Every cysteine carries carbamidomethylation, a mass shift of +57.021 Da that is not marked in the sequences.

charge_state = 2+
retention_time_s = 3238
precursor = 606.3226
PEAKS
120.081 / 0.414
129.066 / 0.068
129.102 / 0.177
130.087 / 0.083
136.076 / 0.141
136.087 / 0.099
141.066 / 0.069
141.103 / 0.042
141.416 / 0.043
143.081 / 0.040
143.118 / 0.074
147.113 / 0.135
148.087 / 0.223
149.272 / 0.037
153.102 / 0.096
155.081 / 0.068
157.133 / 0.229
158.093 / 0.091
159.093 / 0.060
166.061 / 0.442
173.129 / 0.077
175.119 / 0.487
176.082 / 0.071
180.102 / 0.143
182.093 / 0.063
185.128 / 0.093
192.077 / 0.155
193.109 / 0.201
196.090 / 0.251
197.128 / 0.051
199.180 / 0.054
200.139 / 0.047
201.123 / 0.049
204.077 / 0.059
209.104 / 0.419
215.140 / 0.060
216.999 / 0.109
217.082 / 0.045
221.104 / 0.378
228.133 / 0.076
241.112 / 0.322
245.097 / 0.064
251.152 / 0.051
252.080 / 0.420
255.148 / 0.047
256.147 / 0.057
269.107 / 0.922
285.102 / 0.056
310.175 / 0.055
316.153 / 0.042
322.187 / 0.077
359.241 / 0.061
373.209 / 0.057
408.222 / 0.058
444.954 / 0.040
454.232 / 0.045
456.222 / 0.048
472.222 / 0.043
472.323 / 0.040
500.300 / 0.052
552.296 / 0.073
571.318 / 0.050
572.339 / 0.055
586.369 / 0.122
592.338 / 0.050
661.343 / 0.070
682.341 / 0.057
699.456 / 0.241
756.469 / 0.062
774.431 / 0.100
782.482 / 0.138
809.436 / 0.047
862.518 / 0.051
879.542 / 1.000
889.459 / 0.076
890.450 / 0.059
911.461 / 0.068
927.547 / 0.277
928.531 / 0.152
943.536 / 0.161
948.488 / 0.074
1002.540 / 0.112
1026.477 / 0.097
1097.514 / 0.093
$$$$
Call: MHPM(+15.99)LNIAIR, probability 98%
Elemental formula: C52H90N16O13S2
Theoretical neutral mass: 1210.6315 Da
Precursor error: -0.7 ppm
Intensity explained: 31%
Backbone bonds with an ion: 6 of 9
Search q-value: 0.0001
From protein: Inositol-1-monophosphatase (suhB, B4EZV1)
Order not fixed by the main ion series: M1-H2, P3-M4, A8-I9
Peak identities: 158.093 [y1-17]; 175.119 [y1]; 241.112 [a2]; 269.107 [b2]; 359.241 [y3]; 472.222 [internal-PM(+15.99)LN]; 472.323 [y4]; 586.369 [y5]; 699.456 [y6]; 879.542 [y8-64]; 943.536 [y8]

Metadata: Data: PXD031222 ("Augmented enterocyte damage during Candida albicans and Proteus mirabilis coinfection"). Organisms in this study: Candida albicans and Proteus mirabilis HI4320. Sample conditions: strain: HI4320; medium: KBM cell culture medium; treatment: none (unconditioned medium); time: 5 h. Protein cleavage by trypsin. Spectra were acquired on Q Exactive HF.